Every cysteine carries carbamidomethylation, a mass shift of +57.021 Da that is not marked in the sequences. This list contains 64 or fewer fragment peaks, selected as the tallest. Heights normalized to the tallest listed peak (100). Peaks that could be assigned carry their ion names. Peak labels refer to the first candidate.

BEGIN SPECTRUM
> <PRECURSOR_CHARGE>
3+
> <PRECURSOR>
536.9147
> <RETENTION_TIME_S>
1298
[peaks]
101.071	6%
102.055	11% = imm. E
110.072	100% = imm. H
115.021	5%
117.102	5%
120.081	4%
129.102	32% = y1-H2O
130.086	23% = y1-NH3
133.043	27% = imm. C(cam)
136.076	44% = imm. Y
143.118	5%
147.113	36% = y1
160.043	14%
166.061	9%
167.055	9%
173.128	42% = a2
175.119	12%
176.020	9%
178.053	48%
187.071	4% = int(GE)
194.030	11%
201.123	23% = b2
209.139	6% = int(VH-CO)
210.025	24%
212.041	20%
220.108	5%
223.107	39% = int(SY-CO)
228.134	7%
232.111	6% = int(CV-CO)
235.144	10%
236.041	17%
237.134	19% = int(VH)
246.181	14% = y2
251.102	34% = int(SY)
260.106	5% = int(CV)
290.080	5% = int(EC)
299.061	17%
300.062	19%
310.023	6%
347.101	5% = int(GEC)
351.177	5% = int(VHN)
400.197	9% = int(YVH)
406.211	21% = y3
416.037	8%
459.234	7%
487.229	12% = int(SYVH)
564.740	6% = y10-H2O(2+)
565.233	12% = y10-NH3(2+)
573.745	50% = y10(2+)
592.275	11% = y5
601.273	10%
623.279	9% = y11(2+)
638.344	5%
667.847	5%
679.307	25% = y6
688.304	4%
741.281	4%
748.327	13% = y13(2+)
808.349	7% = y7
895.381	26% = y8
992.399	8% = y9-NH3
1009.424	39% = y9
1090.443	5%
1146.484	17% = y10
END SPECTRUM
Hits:
1) ISYVHNSESGECVK, 99%
PTMs: only the fixed ones; Precursor error: -1.7 ppm; Intensity explained: 70%; Bond coverage: 12 of 13; Order not shown by the fragments: G10-E11

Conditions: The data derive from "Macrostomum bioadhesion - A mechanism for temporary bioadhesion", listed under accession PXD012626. Sample species: Macrostomum lignano. The sample: strain: DV1; material: adhesive footprints. The proteins underwent trypsin digestion. Tandem mass spectra were obtained on Q Exactive by means of HCD fragmentation.